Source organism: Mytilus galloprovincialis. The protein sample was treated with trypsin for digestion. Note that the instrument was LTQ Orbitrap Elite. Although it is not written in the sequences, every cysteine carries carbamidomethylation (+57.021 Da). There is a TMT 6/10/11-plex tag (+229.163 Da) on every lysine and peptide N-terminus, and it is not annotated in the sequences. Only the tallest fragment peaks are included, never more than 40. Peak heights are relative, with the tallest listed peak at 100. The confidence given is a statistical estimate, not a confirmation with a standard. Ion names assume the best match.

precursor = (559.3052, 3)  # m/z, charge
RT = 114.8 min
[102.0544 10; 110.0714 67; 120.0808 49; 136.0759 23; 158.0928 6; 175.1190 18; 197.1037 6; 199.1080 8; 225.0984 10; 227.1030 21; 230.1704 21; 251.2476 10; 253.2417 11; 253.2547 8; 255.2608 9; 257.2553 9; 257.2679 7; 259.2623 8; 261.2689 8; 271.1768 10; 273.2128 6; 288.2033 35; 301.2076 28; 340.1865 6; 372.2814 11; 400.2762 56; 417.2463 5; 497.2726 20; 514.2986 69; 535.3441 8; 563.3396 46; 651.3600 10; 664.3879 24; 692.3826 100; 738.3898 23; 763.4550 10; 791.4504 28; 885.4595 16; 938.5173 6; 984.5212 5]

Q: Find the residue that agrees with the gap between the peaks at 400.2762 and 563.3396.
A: Spacing 163.0634 -> tyrosine (Y), residue mass 163.0633.

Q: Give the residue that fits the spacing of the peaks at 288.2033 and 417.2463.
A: The spacing of 129.0430 matches glutamate (E), whose residue mass is 129.0426.

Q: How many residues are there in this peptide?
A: 12 residues long.

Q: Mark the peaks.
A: {"y1": 175.12, "y2": 288.20, "y3": 417.25, "y4": 514.30, "y5": 651.36, "y6": 738.39, "y7": 885.46, "y8": 984.52, "b1": 301.21, "b2": 400.28, "b3": 563.34, "b4": 692.38, "b5": 791.45, "b6": 938.52, "y1-NH3": 158.09, "y2-NH3": 271.18, "y4-NH3": 497.27, "a1": 273.21, "a2": 372.28, "a3": 535.34, "a4": 664.39, "a5": 763.46, "internal-SH-CO": 197.10, "internal-PE-CO": 199.11, "internal-SH": 225.10, "internal-PE": 227.10, "internal-PEL": 340.19, "immonium E": 102.05, "immonium H": 110.07, "immonium F": 120.08, "immonium Y": 136.08, "intact tag": 230.17}

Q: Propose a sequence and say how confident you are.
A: AVYEVFSHPELR (very strong)

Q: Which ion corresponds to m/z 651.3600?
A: The identity of the m/z 651.3600 peak is y5: the last 5 residues (HPELR), charge 1+.